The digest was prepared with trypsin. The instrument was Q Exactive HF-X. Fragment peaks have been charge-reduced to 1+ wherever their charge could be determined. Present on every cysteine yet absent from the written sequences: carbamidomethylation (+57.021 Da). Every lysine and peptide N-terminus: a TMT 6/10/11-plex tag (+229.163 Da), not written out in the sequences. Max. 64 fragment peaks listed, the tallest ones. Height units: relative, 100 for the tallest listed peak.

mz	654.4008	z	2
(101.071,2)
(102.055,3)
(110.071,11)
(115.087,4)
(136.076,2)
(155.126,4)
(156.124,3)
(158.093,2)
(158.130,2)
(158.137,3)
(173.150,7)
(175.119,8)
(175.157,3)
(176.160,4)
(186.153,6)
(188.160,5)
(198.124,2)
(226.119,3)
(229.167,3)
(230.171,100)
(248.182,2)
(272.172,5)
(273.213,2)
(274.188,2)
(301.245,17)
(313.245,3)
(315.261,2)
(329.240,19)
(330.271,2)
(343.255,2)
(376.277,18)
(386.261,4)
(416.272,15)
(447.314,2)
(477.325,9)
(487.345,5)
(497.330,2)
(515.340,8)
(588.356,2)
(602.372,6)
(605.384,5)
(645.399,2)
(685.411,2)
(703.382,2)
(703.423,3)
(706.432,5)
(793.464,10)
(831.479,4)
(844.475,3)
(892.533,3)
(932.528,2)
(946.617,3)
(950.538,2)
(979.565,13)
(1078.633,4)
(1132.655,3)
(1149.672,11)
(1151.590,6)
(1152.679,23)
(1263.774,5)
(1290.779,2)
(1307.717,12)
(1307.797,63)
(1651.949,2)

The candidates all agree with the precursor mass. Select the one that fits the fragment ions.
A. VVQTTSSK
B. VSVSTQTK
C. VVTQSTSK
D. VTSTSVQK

Result: B, VSVSTQTK. Matched ions (b and y): 4 for A, 14 for B, 4 for C and 4 for D.

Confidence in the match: high
Labelled peaks:
101.071: immonium Q
230.171: cleaved tag
301.245: a1+
329.240: b1+
376.277: y1+
416.272: b2+
477.325: y2+
487.345: a3+
497.330: b3-H2O+
515.340: b3+
588.356: y3-NH3+
602.372: b4+
605.384: y3+
645.399: parent-H2O++
685.411: b5-H2O+
703.423: b5+
706.432: y4+
793.464: y5+
831.479: b6+
892.533: y6+
932.528: b7+
979.565: y7+
1307.797: parent+